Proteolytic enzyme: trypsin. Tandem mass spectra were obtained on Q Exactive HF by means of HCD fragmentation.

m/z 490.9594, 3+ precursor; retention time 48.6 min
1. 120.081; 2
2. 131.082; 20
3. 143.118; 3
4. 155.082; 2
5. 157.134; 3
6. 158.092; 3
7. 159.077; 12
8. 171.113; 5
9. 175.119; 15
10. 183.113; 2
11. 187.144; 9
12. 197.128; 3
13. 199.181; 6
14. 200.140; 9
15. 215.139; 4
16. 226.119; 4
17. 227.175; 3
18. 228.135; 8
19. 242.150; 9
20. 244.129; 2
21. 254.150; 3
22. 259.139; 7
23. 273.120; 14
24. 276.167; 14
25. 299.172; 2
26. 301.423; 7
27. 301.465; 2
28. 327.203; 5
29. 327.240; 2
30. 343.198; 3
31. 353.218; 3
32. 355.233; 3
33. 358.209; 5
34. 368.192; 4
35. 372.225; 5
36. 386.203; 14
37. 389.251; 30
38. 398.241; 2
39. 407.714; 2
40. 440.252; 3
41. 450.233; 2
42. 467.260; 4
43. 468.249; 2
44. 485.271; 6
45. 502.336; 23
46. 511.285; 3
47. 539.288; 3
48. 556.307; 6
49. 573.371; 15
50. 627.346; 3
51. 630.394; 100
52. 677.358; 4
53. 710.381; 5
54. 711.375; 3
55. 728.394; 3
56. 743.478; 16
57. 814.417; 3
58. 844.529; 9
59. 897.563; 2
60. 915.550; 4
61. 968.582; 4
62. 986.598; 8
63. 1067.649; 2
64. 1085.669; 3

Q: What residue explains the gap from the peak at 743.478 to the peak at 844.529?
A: The interval measures 101.051 and matches threonine (T), residue mass 101.048.

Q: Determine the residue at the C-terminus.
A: R (arginine).

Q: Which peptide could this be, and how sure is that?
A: SANLVAATLGAILTR
Est. probability: 99%
Also possible: -

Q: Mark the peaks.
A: 175.119: y1, 276.167: y2, 389.251: y3, 502.336: y4, 573.371: y5, 630.394: y6, 743.478: y7, 844.529: y8, 986.598: y10, 1085.669: y11, 159.077: b2, 273.120: b3, 386.203: b4, 485.271: b5, 556.307: b6, 627.346: b7, 728.394: b8, 158.092: y1-NH3, 259.139: y2-NH3, 372.225: y3-NH3, 968.582: y10-H2O, 1067.649: y11-H2O, 368.192: b4-H2O, 467.260: b5-H2O, 468.249: b5-NH3, 539.288: b6-NH3, 710.381: b8-H2O, 711.375: b8-NH3, 131.082: a2, 358.209: a4, 143.118: int VA-CO, 171.113: int VA, 187.144: int TL-CO, 197.128: int TL-H2O, 199.181: int IL-CO, 200.140: int NL-CO, 215.139: int TL, 226.119: int AAT-H2O, 227.175: int IL, 228.135: int NL, 242.150: int VAA, 244.129: int AAT, 299.172: int ANL, 327.203: int NLV, 343.198: int VAAT, 355.233: int LVAA, 398.241: int ANLV

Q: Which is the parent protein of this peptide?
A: hexokinase (HK1, A0A5F5PLX4), residues 403 to 417.

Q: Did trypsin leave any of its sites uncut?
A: None present.